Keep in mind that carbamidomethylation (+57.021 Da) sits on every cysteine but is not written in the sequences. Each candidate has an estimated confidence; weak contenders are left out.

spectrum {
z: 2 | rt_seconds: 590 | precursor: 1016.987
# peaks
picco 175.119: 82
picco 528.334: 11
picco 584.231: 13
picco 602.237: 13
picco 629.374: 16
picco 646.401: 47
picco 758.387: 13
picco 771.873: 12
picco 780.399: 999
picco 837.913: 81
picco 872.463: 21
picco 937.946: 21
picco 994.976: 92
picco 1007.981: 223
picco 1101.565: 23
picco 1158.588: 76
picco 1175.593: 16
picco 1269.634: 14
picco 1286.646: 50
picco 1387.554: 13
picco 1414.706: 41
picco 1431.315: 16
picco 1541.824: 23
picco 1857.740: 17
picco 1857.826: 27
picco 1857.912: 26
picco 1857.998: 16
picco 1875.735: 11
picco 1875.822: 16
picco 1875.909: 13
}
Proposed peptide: SAAEDGAQQGTQNETLTRR - 0.90
Calculated monoisotopic mass: 2031.9570 Da | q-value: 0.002 | Stretches of unproven order: S1-A2, A3-E4, G6-A7, G10-E14, T15-R18
Assignments: 175.119 -> y_1 | 528.334 -> y_4-NH3 | 584.231 -> b_7-H2O | 602.237 -> b_7 | 629.374 -> y_5-NH3 | 646.401 -> y_5 | 771.873 -> y_14-NH3 2+ | 780.399 -> y_14 2+ | 837.913 -> y_15 2+ | 872.463 -> y_7-NH3 | 937.946 -> y_17 2+ | 1007.981 -> prec-H2O 2+ | 1101.565 -> y_9-NH3 | 1158.588 -> y_10-NH3 | 1175.593 -> y_10 | 1286.646 -> y_11-NH3 | 1387.554 -> b_14 | 1414.706 -> y_12-NH3

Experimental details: The biological source of the sample is Sordaria macrospora. Sample conditions: strain: R19027 (wild type); genotype: wild type; genome: PRJNA391581; material: mycelium; time: 7 days; medium: BMM liquid medium; method: trypsin digestion, pH 8. The proteins underwent trypsin digestion.